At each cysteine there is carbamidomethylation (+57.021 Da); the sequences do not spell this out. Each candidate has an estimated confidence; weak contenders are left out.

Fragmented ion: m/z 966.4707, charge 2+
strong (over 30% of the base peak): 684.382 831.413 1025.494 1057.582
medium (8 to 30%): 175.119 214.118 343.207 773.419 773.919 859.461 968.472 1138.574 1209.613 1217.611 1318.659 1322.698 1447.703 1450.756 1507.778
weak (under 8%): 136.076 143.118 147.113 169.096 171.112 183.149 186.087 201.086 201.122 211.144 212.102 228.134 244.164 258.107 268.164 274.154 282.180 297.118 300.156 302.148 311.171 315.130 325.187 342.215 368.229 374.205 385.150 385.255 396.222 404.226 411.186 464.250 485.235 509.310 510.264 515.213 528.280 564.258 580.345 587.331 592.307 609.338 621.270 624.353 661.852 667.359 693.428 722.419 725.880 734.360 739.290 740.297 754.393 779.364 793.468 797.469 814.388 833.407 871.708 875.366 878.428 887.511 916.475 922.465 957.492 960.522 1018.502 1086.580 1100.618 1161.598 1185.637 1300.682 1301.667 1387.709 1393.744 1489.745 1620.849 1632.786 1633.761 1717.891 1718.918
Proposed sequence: VAEGQETCPYLPPFPAR (prob. 0.99)
Modifications: only the fixed ones | Theoretical neutral mass: 1930.9247 Da | Mass error: +1.1 ppm | Share of listed intensity explained: 35% | Bonds covered: 12 of 16 | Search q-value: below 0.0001 | Residues whose order the peaks leave open: V1-A2, G4-Q5, P13-F14, P15-A16
Fragment annotation:
- 136.076: immonium Y
- 143.118: a2
- 171.112: b2
- 175.119: y1
- 258.107: AEG internal
- 297.118: EGQ-H2O internal
- 300.156: b3
- 315.130: EGQ internal
- 343.207: y3
- 374.205: PYL internal
- 485.235: b5
- 587.331: y5
- 667.359: y6-NH3
- 684.382: y6
- 797.469: y7
- 960.522: y8
- 1057.582: y9
- 1217.611: y10
- 1318.659: y11
- 1447.703: y12
- 1632.786: y14
Probable co-eluting peptide: VNPLGGAIALGHPLGCTGAR (2+, m/z 966.02): b2 214.118, b3 311.171, y4 404.226, y5 564.258, b7 609.338, b8 722.419, y7 734.360, y8 831.413, y9 968.472, y10 1025.494, b12 1100.618, y11 1138.574, y12 1209.613, y13 1322.698, y14 1393.744, y15 1450.756, y16 1507.778

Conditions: The sample was taken from Mus musculus. The sample: genotype: wild type. Proteolysis was carried out with trypsin. MS/MS on Q Exactive Plus, fragmentation by HCD.